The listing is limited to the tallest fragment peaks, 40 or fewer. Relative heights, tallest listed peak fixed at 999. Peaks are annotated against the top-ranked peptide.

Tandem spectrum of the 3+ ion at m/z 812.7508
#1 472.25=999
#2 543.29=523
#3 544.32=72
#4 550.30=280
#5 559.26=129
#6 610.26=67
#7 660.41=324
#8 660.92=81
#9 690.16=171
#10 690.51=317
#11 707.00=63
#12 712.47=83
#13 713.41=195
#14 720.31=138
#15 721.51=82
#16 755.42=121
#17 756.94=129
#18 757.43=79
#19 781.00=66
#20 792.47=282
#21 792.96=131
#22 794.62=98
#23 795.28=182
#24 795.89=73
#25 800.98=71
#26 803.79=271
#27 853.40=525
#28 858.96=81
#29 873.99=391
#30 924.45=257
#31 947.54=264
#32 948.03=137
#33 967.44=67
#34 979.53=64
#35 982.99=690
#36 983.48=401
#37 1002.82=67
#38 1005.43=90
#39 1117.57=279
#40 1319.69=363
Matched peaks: 472.25 (y4) | 982.99 (b20^2) | 853.40 (y7) | 543.29 (y5) | 873.99 (b18^2) | 1319.69 (y13) | 660.41 (y13^2) | 690.51 (y6) | 792.47 (b17^2) | 1117.57 (b11) | 947.54 (b19^2) | 924.45 (y8) | 720.31 (b7) | 559.26 (b11^2) | 756.94 (b16^2) | 712.47 (b15-18^2) | 858.96 (y17^2) | 544.32 (y5 isotope)
Likeliest peptide: LHGMPALPNSVPVGAAAYFAPEAR
Confidence in the match: 90%
Other possibilities: nothing close
Modified residues: none
Molecular formula: C111H170N30O30S
Monoisotopic mass: 2435.2420 Da
Backbone bonds with an ion: 7 of 23
From protein: LOV domain-containing protein (AB1Y20_009768, A0AB34K2J2)
Location: 1361-1384
Precursor neutral mass: 2435.231 Da
Residues whose order the peaks leave open: L1-L7, P8-V11, P12-A16, P21-R24

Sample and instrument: Taxon: Prymnesium parvum. Conditions of this sample: strain: 12B1; material: lyophilized cell pellet; extract: tryptic peptides (urea/SDS lysate). Enzyme: trypsin. The instrument in this experiment was Orbitrap Fusion; ions were fragmented by CID. The fragment scans are low resolution (about ±0.5 m/z).